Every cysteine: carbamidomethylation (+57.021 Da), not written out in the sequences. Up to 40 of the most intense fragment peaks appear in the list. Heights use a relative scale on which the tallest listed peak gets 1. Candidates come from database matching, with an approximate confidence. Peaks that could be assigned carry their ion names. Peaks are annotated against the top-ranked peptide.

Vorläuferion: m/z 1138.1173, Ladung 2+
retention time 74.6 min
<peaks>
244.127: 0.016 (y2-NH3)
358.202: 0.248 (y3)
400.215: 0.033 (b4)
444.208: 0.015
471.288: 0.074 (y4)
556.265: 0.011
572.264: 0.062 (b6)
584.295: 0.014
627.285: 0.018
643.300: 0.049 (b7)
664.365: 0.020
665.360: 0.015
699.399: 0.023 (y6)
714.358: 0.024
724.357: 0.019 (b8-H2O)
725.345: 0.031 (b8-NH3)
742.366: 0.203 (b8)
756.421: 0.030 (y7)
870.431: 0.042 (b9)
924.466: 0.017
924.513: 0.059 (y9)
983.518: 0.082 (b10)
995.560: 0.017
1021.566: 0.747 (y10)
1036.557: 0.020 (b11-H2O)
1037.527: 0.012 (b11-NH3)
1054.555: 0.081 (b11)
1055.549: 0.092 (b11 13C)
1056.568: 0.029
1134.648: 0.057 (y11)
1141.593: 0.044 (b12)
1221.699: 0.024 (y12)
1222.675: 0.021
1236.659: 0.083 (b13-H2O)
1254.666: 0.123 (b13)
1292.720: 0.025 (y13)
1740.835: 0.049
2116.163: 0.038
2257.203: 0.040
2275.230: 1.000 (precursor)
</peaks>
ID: SAQLGDAVQLASLPPAGDILPNK
Confidence: 99%
Runners-up: none in contention
Modified residues: none
Intensity explained: 91%
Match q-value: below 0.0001
Protein's organism: Homo sapiens
Observed mass: 2274.220 Da
Residues the ladder does not order: S1-L4, G5-D6, P15-A16, D18-I19, P21-K23

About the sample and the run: Enzyme used for proteolysis: trypsin.